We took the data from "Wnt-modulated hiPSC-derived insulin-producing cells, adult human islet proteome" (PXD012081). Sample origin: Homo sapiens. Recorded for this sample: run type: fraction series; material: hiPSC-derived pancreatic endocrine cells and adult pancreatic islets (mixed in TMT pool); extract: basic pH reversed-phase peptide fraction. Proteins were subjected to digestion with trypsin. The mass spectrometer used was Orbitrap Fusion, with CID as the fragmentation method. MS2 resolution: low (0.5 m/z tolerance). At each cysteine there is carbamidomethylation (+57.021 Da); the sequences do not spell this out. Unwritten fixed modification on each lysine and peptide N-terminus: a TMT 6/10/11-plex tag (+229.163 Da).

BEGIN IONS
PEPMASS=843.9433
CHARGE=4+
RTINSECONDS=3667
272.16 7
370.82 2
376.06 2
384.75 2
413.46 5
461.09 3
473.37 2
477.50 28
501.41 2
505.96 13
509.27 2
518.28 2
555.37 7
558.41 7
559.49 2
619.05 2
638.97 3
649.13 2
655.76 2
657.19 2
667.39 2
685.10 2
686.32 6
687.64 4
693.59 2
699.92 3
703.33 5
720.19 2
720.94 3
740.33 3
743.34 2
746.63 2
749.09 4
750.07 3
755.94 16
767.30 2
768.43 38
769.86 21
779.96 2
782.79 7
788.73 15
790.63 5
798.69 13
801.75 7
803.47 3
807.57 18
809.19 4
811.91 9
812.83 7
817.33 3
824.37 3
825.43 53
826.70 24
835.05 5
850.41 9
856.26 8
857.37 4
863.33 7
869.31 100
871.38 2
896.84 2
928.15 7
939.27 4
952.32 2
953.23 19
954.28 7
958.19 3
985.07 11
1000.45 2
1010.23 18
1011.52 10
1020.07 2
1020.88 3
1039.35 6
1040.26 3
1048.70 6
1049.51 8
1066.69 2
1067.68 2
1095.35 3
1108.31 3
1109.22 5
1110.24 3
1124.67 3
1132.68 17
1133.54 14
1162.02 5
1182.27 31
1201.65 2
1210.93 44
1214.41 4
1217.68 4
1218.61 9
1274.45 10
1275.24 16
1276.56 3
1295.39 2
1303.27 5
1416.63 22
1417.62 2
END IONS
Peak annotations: none
Candidate peptides: no confident match
Precursor neutral mass: 3371.744 Da